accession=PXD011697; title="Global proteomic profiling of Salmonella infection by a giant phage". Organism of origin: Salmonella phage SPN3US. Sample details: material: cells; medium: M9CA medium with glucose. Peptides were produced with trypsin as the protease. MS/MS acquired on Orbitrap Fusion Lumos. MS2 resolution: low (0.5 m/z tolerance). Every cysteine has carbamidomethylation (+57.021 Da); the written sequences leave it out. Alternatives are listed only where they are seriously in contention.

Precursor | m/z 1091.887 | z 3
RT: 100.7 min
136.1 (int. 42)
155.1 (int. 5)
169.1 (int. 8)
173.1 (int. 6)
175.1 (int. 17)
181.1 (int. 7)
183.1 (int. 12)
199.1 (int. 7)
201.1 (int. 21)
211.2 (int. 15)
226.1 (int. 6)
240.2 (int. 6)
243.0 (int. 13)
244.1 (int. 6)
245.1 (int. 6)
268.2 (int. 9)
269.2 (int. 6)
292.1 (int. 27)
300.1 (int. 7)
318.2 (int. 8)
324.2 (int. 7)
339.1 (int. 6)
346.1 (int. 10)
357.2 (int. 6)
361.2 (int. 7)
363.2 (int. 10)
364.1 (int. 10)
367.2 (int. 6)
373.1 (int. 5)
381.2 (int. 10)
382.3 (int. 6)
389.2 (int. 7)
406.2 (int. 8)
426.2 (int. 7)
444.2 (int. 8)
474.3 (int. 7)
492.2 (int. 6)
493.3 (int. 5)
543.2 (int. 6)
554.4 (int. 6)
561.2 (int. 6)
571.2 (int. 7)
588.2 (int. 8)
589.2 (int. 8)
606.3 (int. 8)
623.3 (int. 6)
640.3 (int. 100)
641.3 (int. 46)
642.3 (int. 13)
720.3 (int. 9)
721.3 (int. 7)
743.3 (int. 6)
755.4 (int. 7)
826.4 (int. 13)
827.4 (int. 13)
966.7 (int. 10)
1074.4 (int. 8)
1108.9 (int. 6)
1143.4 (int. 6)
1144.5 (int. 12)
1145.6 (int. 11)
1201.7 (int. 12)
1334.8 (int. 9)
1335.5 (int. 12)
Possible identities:
* EAYQNPGILAAVDREIFGADTTDADPVAVVR - 0.99
Formula: C143H225N39O49
Calculated monoisotopic mass: 3272.6313 Da
Bonds covered: 15 of 30
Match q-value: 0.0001
Precursor neutral mass: 3272.639 Da
Peak identities:
136.1 (int. 42) "imm Y"
155.1 (int. 5) "unknown"
169.1 (int. 8) "unknown"
173.1 (int. 6) "a2"
175.1 (int. 17) "y1"
181.1 (int. 7) "unknown"
183.1 (int. 12) "unknown"
199.1 (int. 7) "unknown"
201.1 (int. 21) "b2"
211.2 (int. 15) "unknown"
226.1 (int. 6) "unknown"
240.2 (int. 6) "unknown"
243.0 (int. 13) "unknown"
244.1 (int. 6) "unknown"
245.1 (int. 6) "unknown"
268.2 (int. 9) "unknown"
269.2 (int. 6) "unknown"
292.1 (int. 27) "unknown"
300.1 (int. 7) "unknown"
318.2 (int. 8) "unknown"
324.2 (int. 7) "unknown"
339.1 (int. 6) "unknown"
346.1 (int. 10) "b3-H2O"
357.2 (int. 6) "unknown"
361.2 (int. 7) "unknown"
363.2 (int. 10) "unknown"
364.1 (int. 10) "b3"
367.2 (int. 6) "unknown"
373.1 (int. 5) "y3"
381.2 (int. 10) "unknown"
382.3 (int. 6) "unknown"
389.2 (int. 7) "unknown"
406.2 (int. 8) "unknown"
426.2 (int. 7) "y4-H2O"
444.2 (int. 8) "y4"
474.3 (int. 7) "unknown"
492.2 (int. 6) "b4"
493.3 (int. 5) "unknown"
543.2 (int. 6) "y5"
554.4 (int. 6) "unknown"
561.2 (int. 6) "unknown"
571.2 (int. 7) "unknown"
588.2 (int. 8) "b5-H2O"
589.2 (int. 8) "unknown"
606.3 (int. 8) "b5"
623.3 (int. 6) "y6-NH3"
640.3 (int. 100) "y6"
641.3 (int. 46) "y6 isotope"
642.3 (int. 13) "unknown"
720.3 (int. 9) "unknown"
721.3 (int. 7) "unknown"
743.3 (int. 6) "b7-NH3"
755.4 (int. 7) "y7"
826.4 (int. 13) "y8"
827.4 (int. 13) "unknown"
966.7 (int. 10) "y18++"
1074.4 (int. 8) "unknown"
1108.9 (int. 6) "y21++"
1143.4 (int. 6) "y11"
1144.5 (int. 12) "y22++"
1145.6 (int. 11) "unknown"
1201.7 (int. 12) "unknown"
1334.8 (int. 9) "y26++"
1335.5 (int. 12) "unknown"